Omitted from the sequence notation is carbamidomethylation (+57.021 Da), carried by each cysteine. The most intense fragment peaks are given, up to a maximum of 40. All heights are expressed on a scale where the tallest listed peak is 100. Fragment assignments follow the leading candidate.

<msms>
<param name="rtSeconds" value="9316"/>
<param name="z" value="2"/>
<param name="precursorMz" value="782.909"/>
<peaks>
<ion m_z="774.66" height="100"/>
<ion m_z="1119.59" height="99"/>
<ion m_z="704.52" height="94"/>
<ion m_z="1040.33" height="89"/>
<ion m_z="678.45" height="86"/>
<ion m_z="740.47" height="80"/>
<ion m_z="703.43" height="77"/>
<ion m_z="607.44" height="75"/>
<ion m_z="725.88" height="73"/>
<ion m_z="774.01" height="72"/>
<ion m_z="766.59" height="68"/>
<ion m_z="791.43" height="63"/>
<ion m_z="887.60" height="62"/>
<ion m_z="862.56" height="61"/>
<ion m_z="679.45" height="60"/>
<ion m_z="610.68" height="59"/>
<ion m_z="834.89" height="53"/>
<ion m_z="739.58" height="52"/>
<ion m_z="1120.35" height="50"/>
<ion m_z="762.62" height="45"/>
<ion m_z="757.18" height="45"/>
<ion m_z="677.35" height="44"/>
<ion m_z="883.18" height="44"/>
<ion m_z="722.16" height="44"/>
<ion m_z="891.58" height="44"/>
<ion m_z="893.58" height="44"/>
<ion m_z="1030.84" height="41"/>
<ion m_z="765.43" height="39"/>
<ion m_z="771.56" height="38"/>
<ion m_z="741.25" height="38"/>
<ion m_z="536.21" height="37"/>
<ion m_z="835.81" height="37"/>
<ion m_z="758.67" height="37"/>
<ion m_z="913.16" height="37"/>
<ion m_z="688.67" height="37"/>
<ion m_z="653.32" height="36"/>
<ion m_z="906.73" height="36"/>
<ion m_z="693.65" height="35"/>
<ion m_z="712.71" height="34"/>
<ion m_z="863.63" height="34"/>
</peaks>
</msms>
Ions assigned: -
Ranking: no confident match
Precursor neutral mass: 1563.803 Da

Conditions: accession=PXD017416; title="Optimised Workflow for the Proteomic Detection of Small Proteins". The material is from Bacillus subtilis subsp. subtilis str. 168. Sample conditions: strain: 168 trp+; material: cells; extract: Lys-C digest; method: LTQ Orbitrap Elite, CID. Fragmentation used: CID. Fragment m/z values are accurate only to about 0.5.